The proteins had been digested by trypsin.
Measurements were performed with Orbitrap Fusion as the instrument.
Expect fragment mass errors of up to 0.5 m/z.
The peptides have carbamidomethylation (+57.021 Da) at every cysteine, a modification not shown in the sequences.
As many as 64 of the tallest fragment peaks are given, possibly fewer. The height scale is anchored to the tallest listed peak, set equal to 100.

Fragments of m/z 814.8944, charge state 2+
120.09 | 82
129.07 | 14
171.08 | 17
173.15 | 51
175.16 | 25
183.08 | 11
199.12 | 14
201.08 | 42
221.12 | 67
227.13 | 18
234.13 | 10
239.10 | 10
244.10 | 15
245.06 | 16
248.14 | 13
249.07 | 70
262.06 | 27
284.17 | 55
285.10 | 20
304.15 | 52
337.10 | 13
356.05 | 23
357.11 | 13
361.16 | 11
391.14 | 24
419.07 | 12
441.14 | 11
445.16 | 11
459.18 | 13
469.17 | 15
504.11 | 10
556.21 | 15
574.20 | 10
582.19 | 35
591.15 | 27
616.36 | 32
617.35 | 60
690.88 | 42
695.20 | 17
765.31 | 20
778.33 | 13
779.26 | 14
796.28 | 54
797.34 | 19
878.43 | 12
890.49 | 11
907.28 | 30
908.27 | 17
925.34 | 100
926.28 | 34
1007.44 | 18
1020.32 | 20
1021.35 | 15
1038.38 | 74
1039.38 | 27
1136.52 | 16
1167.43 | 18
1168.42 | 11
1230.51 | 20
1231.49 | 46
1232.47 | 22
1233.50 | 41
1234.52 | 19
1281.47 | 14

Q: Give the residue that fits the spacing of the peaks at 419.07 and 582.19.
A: The interval measures 163.12 and matches tyrosine (Y), residue mass 163.06.

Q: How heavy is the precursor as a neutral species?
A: It is 1627.774 Da, since (m/z − 1.00728) × 2 gives that value.

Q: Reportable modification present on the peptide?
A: No reportable modification.

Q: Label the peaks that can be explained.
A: {"175.16": "y1", "304.15": "y2", "419.07": "y3", "582.19": "y4", "695.20": "y5", "796.28": "y6", "925.34": "y7", "1038.38": "y8", "1167.43": "y9", "1281.47": "y10", "201.08": "b2", "591.15": "b5", "778.33": "y6-H2O", "779.26": "y6-NH3", "183.08": "b2-H2O", "445.16": "b4-NH3", "574.20": "b5-NH3", "173.15": "a2", "120.09": "imm. F", "797.34": "y6+i", "926.28": "y7+i", "1039.38": "y8+i", "1168.42": "y9+i"}

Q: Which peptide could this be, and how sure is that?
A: SLFNEIETLYDER (confidence 0.99)

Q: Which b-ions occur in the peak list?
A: b2 and b5.

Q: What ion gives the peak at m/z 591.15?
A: The ion b5 gives the peak at m/z 591.15; it corresponds to the first 5 residues (SLFNE), charge 1+.

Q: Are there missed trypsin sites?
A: None present.